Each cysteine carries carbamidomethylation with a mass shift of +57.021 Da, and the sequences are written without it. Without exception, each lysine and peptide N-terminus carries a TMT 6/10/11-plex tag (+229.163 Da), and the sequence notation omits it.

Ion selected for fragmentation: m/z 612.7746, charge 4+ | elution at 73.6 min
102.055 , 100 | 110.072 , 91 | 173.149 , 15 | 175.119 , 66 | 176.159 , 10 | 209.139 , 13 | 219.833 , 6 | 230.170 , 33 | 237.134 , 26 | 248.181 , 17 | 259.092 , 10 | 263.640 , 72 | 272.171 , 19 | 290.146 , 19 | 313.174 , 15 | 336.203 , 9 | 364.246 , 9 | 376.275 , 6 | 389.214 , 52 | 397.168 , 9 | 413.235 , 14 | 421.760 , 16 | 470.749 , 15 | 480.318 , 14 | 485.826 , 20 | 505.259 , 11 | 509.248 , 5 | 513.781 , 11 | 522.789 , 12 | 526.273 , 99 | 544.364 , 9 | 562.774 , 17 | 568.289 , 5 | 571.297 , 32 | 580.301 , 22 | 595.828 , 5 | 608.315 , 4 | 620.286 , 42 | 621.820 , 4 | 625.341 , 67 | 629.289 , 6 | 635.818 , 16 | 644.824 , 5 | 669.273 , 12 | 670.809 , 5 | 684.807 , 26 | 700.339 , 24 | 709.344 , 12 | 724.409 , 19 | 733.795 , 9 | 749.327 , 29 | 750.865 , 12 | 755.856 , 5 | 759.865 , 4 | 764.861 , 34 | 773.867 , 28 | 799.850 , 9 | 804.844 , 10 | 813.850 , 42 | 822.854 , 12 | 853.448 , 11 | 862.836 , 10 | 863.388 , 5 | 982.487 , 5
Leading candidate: S[+79.9663]AKDS[+79.9663]DDEEEVVHVDR (0.99)
Elemental formula: C89[13C]8H158N24[15N]2O43P2 | Theoretical neutral mass: 2447.0660 Da | Intensity explained: 72% | Protein's organism: Mus musculus | Residues the ladder does not order: A2-K3, S5-D7
Labelled peaks:
m/z 102.055: immonium E
m/z 526.273: y4
m/z 110.072: immonium H
m/z 263.640: y4++
m/z 625.341: y5
m/z 175.119: y1
m/z 389.214: y3
m/z 620.286: b7-H3PO4++
m/z 813.850: b10-H3PO4++
m/z 230.170: whole tag
m/z 749.327: b9-H3PO4++
m/z 237.134: internal VH
m/z 684.807: b8-H3PO4++
m/z 724.409: y6
m/z 290.146: y2
m/z 562.774: b6-H3PO4++
m/z 421.760: b4-H3PO4++
m/z 313.174: y5++
m/z 470.749: b4++
m/z 413.235: b3++
m/z 209.139: internal VH-CO
m/z 669.273: b7++
m/z 505.259: b5-H3PO4++
m/z 853.448: y7
m/z 862.836: b10++
m/z 259.092: internal EE
m/z 336.203: internal VVH
m/z 397.168: b1
m/z 733.795: b8++
m/z 364.246: b3-H3PO4++
m/z 509.248: y4-NH3
m/z 863.388: b11-H3PO4++
m/z 982.487: y8
m/z 608.315: y5-NH3

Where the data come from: Species sampled: Mus musculus. Experimental condition: method: TMT labelled, phosphopeptide enrichment, LC-MS/MS. Digested with trypsin. Fragment ions were generated by HCD.